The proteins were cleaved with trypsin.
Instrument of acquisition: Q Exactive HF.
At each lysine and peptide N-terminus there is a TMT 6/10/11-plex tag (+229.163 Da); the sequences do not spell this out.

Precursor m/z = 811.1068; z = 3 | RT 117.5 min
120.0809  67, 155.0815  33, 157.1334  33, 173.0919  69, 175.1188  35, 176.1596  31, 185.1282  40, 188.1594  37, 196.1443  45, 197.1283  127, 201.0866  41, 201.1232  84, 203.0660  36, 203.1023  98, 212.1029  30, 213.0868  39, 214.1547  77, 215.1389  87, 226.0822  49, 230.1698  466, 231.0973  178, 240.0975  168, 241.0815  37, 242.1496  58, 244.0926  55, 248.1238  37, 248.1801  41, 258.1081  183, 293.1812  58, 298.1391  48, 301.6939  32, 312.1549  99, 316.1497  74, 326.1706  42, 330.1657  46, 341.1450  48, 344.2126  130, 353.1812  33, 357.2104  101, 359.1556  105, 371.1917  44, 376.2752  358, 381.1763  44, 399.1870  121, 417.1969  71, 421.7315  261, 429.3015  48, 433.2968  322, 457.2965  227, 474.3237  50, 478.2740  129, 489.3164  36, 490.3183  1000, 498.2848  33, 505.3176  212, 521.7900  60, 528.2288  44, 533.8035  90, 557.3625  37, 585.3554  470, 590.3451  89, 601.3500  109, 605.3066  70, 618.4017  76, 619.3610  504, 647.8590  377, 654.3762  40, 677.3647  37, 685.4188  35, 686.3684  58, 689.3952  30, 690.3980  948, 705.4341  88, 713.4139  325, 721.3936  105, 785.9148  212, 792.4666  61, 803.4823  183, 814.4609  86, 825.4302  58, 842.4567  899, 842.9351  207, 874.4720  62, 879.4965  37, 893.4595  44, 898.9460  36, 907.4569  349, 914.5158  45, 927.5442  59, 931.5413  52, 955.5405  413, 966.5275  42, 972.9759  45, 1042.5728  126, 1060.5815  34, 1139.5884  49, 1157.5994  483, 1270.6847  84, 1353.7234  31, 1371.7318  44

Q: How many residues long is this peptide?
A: 18 residues in total.

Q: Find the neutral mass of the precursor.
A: M = (m/z − 1.00728) × 3 = 2430.299 Da.

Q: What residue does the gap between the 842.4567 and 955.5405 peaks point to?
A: The residue mass of leucine or isoleucine (L/I) is 113.0841, which matches the gap of 113.0838.

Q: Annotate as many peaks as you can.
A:
  157.1334 internal IA-CO
  173.0919 internal AE-CO
  185.1282 internal IA
  197.1283 internal LT-H2O
  201.0866 internal AE
  201.1232 internal IS
  203.0660 internal SD
  203.1023 internal TE-CO
  213.0868 internal TE-H2O
  214.1547 internal LQ-CO
  215.1389 internal LT
  226.0822 internal EGG-H2O
  230.1698 tag ion
  231.0973 internal TE
  240.0975 internal QE-H2O
  242.1496 internal LQ
  244.0926 internal EGG
  258.1081 internal QE
  298.1391 internal ISD-H2O
  312.1549 internal EIS-H2O
  316.1497 internal ISD
  330.1657 internal EIS
  341.1450 internal TEQ-H2O
  344.2126 b1
  353.1812 internal QEI-H2O
  359.1556 internal TEQ
  371.1917 internal QEI
  376.2752 y1
  417.1969 internal SDLT
  429.3015 a2
  433.2968 y2
  457.2965 b2
  490.3183 y3
  521.7900 y8-H2O++
  557.3625 a3
  585.3554 b3
  601.3500 y4-H2O
  619.3610 y4
  685.4188 a4
  686.3684 y11-H2O++
  690.3980 y5
  713.4139 b4
  803.4823 y6
  814.4609 a5
  825.4302 b5-NH3
  842.4567 b5
  914.5158 y7-NH3
  927.5442 a6
  931.5413 y7
  955.5405 b6
  1042.5728 b7
  1060.5815 y8
  1139.5884 b8-H2O
  1157.5994 b8
  1270.6847 b9
  1353.7234 b10-H2O
  1371.7318 b10

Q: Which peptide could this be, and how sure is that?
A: NLQQEISDLTEQIAEGGK
Est. probability: 0.99
Alternatives: none in contention

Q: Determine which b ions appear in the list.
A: b1, b2, b3, b4, b5, b6, b7, b8, b9 and b10.

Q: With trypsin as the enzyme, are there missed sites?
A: None.